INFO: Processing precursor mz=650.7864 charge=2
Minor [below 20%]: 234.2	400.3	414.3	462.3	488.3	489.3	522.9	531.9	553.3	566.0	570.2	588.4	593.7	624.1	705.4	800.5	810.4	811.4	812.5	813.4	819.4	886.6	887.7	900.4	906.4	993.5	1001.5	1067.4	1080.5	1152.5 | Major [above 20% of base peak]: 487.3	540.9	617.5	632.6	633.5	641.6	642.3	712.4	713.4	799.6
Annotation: 234.2 y2+ | 462.3 y4+ | 531.9 y10-H2O++ | 540.9 y10++ | 641.6 parent-H2O++ | 705.4 y6+ | 819.4 y7+ | 906.4 y8+ | 993.5 y9+ | 1067.4 b10+ | 1080.5 y10+
Possible peptides: {"GYSSSNDQDISK": "99%"}
Mods: none
Molecular formula: C52H81N15O24
Calculated mass: 1299.5579 Da
Bond coverage: 7 of 11
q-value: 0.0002
Neutral mass: 1299.558 Da

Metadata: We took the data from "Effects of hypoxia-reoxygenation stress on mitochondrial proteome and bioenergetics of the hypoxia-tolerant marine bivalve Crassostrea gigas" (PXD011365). The sample material stems from Magallana gigas. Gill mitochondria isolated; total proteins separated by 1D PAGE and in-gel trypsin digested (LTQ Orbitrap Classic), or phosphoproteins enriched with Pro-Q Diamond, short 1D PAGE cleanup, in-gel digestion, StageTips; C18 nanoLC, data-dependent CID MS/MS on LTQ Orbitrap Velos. Sample conditions: material: gill mitochondria; extract: phosphoprotein-enriched mitochondrial proteins. Enzymatic digestion was performed using trypsin. Fragments were measured at unit resolution, so match them within 0.5 m/z.